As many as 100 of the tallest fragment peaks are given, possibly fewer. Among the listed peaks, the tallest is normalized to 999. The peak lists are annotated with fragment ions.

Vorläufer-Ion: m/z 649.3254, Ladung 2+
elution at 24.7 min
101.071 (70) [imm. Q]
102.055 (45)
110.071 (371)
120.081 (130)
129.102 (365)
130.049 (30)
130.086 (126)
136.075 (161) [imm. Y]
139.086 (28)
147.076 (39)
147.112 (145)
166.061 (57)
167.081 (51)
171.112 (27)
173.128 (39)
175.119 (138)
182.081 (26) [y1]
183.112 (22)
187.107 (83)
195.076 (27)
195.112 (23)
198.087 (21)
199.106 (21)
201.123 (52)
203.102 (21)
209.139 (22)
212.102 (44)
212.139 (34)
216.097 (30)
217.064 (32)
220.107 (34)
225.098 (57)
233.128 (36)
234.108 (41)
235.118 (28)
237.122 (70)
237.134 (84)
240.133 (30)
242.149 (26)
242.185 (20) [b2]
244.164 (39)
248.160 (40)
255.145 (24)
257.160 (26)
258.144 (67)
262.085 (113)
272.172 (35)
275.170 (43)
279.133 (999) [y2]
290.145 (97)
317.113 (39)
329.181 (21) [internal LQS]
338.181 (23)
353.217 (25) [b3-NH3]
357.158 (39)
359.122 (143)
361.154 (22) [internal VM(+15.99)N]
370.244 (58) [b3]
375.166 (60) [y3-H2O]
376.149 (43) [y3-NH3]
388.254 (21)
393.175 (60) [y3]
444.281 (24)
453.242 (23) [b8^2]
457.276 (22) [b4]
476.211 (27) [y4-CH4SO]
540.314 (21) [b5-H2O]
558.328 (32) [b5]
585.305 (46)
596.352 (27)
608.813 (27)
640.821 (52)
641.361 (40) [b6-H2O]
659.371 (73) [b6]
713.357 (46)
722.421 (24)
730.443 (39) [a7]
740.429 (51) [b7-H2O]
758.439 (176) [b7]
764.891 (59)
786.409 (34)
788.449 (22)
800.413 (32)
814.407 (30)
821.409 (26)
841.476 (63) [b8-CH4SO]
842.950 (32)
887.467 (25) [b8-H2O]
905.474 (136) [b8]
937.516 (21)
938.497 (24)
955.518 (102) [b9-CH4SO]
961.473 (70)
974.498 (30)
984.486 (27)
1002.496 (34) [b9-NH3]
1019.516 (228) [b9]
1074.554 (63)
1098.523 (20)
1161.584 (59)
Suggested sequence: KLQSTTVM(+15.99)NPY
Match confidence: 0.99
Calculated monoisotopic mass: 1296.6384 Da | Precursor mass error: -1.6 ppm | Bonds covered: 9 of 10 | Observed mass: 1296.636 Da | Cleavage: one end was not made by the enzyme | Residues whose order the peaks leave open: K1-L2

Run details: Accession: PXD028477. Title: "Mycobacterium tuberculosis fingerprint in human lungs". The study covers Homo sapiens and Mycobacterium tuberculosis H37Rv. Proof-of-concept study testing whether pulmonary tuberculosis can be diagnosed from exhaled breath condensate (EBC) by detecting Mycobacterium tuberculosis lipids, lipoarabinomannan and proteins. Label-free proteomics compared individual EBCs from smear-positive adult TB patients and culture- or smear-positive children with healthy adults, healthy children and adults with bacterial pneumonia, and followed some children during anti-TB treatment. EBC lyophilised; 35 µg protein in 5% SDS, TCEP/chloroacetamide, S-Trap trypsin digestion; nanoLC C18 50 cm, 60 min gradient, Q Exactive HF-X DDA top12 HCD; Mascot search against human and M. tuberculosis H37Rv. Sample details: material: exhaled breath condensate; extract: total protein, trypsin digest. Digestion enzyme: trypsin. Data acquired on Q Exactive HF-X.